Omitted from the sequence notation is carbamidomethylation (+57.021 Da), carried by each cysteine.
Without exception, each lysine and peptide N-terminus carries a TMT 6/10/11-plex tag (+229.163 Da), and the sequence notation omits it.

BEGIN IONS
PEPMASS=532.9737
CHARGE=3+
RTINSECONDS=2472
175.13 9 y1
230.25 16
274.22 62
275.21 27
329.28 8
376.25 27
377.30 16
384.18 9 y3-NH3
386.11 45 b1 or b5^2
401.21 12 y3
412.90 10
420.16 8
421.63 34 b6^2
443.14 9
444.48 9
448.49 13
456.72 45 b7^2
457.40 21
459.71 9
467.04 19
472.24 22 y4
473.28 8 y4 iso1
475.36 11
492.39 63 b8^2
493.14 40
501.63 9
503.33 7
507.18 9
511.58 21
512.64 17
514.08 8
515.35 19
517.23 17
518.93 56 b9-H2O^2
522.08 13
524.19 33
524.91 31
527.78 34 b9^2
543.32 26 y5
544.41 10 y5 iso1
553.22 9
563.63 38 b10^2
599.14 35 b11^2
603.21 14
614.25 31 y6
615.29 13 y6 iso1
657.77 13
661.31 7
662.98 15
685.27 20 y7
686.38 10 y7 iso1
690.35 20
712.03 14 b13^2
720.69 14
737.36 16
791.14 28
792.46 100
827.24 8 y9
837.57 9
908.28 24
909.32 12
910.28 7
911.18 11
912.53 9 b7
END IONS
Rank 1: RAALEAAAAAAPER (high, 99%)
PTMs: only the fixed ones | Monoisotopic mass: 1595.8946 Da | Error: +2.9 ppm | Intensity explained: 41% | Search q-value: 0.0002 | Protein's organism: Homo sapiens | Observed mass: 1595.899 Da

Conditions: Species of origin: Homo sapiens. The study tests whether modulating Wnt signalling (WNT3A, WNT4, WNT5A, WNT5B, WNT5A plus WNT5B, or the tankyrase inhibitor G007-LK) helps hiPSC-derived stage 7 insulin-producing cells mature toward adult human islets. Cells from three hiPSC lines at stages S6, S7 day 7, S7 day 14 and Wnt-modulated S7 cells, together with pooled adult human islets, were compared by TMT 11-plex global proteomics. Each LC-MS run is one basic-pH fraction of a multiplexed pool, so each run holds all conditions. Sample details: run type: fraction series; material: hiPSC-derived pancreatic endocrine cells and adult pancreatic islets (mixed in TMT pool); extract: basic pH reversed-phase peptide fraction. The protein sample was treated with trypsin for digestion. Mass spectrometer Orbitrap Fusion, fragmentation CID. Expect fragment mass errors of up to 0.5 m/z.